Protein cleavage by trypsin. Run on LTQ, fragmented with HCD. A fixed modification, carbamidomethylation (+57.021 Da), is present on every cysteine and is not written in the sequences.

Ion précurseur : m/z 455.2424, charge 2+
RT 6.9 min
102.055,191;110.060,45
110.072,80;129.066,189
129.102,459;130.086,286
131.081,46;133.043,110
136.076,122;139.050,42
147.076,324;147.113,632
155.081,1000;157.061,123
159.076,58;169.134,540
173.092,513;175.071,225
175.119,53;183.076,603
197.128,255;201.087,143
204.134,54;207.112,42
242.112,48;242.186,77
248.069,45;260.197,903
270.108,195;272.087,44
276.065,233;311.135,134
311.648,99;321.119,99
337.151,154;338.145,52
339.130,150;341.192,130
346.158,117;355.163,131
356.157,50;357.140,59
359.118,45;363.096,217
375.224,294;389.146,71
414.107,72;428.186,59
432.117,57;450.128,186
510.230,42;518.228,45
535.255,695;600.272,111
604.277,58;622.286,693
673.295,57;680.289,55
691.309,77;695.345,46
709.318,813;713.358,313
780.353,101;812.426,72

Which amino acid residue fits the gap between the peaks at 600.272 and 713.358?
The spacing comes out at 113.086. That corresponds to leucine or isoleucine (L/I), residue mass 113.084.

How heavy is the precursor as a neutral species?
Applying (m/z − 1.00728) × 2 yields 908.470 Da.

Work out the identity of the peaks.
y1: 147.113
y2: 204.134
y3: 341.192
y6: 600.272
y7: 713.358
y8: 812.426
b2: 197.128
y1-H2O: 129.102
y1-NH3: 130.086
y7-H2O: 695.345
a2: 169.134
imm H: 110.072

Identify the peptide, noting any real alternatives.
PVLGSDHGK
Est. probability: 99%

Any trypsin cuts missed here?
It has none.

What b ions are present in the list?
b2.

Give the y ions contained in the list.
y1, y2, y3, y6, y7 and y8.